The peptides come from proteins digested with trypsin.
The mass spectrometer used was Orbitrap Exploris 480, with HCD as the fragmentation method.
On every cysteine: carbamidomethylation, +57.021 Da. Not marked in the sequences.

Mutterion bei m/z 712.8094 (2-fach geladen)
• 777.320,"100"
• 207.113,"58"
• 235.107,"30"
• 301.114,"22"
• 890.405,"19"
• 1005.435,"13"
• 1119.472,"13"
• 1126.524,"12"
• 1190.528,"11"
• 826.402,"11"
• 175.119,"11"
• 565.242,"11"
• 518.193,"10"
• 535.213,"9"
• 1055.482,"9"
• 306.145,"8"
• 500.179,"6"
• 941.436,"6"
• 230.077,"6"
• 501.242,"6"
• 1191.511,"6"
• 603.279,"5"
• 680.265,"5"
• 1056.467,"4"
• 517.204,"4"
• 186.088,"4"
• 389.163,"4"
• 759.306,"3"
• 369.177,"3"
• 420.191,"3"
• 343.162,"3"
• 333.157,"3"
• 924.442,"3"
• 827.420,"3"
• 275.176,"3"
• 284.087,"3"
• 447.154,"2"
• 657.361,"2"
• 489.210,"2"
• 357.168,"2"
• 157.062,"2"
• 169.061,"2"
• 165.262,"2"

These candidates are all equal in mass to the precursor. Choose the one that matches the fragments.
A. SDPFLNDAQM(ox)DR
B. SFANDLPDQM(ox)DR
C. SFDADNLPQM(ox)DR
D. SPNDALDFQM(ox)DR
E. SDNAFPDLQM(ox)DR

Answer B: SFANDLPDQM(ox)DR.

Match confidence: 99%
What each peak is: y6 = 777.320, a2 = 207.113, b2 = 235.107, int AND = 301.114, y7 = 890.405, y8 = 1005.435, y9 = 1119.472, y7-CH4SO = 826.402, y1 = 175.119, y4 = 565.242, b5-NH3 = 518.193, b5 = 535.213, y9-CH4SO = 1055.482, b3 = 306.145, y8-CH4SO = 941.436, int ND = 230.077, y4-CH4SO = 501.242, y5 = 680.265, b5-H2O = 517.204, int AN = 186.088, y6^2 = 389.163, y6-H2O = 759.306, b4 = 420.191, int NDL = 343.162, int FAN = 333.157